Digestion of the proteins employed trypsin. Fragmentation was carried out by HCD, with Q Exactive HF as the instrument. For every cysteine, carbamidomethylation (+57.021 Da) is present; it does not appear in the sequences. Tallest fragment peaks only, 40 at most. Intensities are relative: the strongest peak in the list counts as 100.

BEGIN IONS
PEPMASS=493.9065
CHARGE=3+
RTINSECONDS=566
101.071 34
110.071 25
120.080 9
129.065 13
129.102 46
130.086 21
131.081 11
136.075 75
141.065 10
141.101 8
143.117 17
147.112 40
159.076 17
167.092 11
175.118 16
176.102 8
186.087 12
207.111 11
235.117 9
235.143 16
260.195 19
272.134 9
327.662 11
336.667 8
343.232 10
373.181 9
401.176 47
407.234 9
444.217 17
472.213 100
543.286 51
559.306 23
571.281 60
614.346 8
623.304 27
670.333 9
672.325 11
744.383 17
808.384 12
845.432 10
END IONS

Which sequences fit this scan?
RDEAVTGQSEM[+15.9949]LK
Estimated confidence: very strong

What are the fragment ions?
147.112 (y1); 260.195 (y2); 407.234 (y3); 623.304 (y5); 808.384 (y7); 272.134 (b2); 401.176 (b3); 472.213 (b4); 571.281 (b5); 672.325 (b6); 336.667 (b6(2+)); 129.102 (y1-18); 130.086 (y1-17); 343.232 (y3-64); 559.306 (y5-64); 744.383 (y7-64); 845.432 (y8-64); 327.662 (b6-18(2+)); 373.181 (a3); 444.217 (a4); 543.286 (a5); 131.081 (int. TG-28); 141.065 (int. TG-18); 159.076 (int. TG); 186.087 (int. GQ); 101.071 (Q immonium)